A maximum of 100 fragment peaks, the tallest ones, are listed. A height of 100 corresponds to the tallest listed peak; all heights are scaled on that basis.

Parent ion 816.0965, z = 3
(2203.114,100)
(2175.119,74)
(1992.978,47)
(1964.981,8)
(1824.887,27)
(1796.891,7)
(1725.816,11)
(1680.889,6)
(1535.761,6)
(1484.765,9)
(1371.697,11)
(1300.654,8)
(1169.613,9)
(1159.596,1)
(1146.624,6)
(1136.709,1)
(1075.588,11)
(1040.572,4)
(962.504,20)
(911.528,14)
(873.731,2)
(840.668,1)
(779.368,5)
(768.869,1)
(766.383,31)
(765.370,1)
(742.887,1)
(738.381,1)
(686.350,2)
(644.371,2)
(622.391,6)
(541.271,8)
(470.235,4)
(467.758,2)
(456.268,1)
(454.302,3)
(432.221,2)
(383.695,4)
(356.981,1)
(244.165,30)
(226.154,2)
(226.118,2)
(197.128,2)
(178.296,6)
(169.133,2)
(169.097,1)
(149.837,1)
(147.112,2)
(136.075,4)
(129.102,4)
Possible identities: no confident match
Precursor neutral mass: 2445.268 Da

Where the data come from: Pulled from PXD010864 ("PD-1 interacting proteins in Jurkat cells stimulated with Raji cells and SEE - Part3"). Organism(s): Homo sapiens. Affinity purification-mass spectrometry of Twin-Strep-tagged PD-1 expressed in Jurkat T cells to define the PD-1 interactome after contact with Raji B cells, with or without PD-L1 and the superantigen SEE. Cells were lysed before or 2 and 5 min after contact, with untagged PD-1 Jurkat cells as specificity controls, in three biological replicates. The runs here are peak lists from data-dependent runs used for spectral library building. The sample: strain: Jurkat T cells with Raji B cells; material: cell lysate; extract: Strep-Tactin affinity purification of PD-1 complexes. The peptides result from digestion with trypsin. The mass spectrometer used for acquisition was Orbitrap Fusion Lumos. Where isotope peaks gave a fragment's charge, it was converted to its singly charged m/z.